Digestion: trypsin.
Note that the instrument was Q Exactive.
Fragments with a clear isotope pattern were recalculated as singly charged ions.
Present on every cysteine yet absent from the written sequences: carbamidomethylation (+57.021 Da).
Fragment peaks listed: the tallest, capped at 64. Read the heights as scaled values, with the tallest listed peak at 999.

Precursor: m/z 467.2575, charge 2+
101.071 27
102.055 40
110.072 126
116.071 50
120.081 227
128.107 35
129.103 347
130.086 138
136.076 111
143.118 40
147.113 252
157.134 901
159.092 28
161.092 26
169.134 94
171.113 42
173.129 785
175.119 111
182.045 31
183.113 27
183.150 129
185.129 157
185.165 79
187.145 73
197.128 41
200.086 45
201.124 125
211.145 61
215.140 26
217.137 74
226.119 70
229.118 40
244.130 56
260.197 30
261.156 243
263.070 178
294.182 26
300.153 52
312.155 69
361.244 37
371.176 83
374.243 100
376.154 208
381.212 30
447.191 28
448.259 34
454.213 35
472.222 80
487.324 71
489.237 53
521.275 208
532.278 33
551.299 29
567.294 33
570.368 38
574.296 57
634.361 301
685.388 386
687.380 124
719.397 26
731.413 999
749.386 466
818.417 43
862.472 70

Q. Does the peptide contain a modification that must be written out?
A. Yes, the peptide is modified: oxidation on M4.

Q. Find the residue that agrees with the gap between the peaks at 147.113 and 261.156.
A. The separation is 114.043, consistent with asparagine (N) at residue mass 114.043.

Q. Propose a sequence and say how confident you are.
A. ALDM(+15.99)LLNK (confident)

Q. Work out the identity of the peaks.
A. 129.103: y1-18 | 130.086: y1-17 | 147.113: y1 | 157.134: a2 | 185.129: b2 | 244.130: y2-17 | 261.156: y2 | 300.153: b3 | 374.243: y3 | 376.154: internal LDM(+15.99) | 447.191: b4 | 487.324: y4 | 489.237: internal LDM(+15.99)L | 634.361: y5 | 685.388: y6-64 | 749.386: y6 | 862.472: y7

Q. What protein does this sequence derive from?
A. 40S ribosomal protein S12 (Tb10.6k15.2050, Q38AC1), residues 132 to 139.